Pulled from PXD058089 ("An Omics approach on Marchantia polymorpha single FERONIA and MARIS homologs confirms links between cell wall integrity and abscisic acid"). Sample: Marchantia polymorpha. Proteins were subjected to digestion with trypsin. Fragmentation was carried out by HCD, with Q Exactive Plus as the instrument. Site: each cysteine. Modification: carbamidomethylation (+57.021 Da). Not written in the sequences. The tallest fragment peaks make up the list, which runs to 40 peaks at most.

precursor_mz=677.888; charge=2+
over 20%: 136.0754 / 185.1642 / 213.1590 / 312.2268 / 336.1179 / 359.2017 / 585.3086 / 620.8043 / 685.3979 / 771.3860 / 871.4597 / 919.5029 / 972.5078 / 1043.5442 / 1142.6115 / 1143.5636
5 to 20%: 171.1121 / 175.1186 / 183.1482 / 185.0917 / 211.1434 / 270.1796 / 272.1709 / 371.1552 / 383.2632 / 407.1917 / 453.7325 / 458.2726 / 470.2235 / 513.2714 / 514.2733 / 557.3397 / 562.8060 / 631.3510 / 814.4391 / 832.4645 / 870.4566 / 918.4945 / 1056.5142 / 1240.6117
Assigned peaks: 175.12 (y(1)), 272.17 (y(2)), 359.20 (y(3)), 458.27 (y(4)), 557.34 (y(5)), 685.40 (y(7)), 814.44 (y(8)), 871.46 (y(9)), 972.51 (y(10)), 1043.54 (y(11)), 1142.61 (y(12)), 213.16 (b(2)), 312.23 (b(3)), 383.26 (b(4)), 513.27 (y(11)-H2O++), 562.81 (y(12)-H2O++), 185.16 (a(2)), 171.11 (internal VA), 185.09 (internal SP), 270.18 (internal VVA)
Best candidate: LVVATGEGAVVSPR
Certainty: 0.99
Other candidates: n/a
Molecular formula: C59H103N17O19
Monoisotopic mass: 1353.7616 Da
Explained intensity: 66%
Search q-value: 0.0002
Order not fixed by the main ion series: L1-V2, G8-A9
Likely interfering peptide: IPSGEVWAGNPAR/2 at m/z 677.35, with 211.14 (b(2)), 514.27 (y(5)), 585.31 (y(6)), 771.39 (y(7)), 870.46 (y(8)), 1056.51 (y(10))